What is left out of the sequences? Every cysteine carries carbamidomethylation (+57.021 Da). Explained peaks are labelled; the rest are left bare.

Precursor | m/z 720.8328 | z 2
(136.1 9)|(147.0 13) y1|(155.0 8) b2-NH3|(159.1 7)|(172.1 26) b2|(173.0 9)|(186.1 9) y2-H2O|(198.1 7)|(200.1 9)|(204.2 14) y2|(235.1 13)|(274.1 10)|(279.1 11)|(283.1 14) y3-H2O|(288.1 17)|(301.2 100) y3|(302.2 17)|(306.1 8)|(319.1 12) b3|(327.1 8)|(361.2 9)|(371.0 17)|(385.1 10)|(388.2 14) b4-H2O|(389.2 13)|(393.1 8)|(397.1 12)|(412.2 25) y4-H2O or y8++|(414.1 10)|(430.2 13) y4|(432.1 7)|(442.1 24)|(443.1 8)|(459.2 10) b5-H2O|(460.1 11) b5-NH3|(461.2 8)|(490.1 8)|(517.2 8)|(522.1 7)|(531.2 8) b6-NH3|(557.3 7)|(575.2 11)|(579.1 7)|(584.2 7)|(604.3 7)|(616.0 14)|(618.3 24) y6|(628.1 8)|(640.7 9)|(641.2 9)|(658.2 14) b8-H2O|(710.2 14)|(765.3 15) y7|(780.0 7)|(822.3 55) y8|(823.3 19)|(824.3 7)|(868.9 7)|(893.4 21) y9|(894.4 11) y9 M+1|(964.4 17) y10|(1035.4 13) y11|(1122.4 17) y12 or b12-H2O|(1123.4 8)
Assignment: GNFSAAAGFGMEPGK
Estimated probability: 99%
Modified residues: none; Formula: C63H93N17O20S; Theoretical neutral mass: 1439.6503 Da; Mass error: +0.5 ppm; Share of listed intensity explained: 53%; Bond coverage: 12 of 14; Order taken from the database: G1-N2, G10-M11

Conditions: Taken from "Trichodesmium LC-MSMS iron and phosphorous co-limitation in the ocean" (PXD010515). The biological material was derived from Trichodesmium erythraeum IMS101. Sample details: strain: IMS101. Digestion protease: trypsin. The measurements were made on Orbitrap Fusion. Fragment m/z values are accurate only to about 0.5.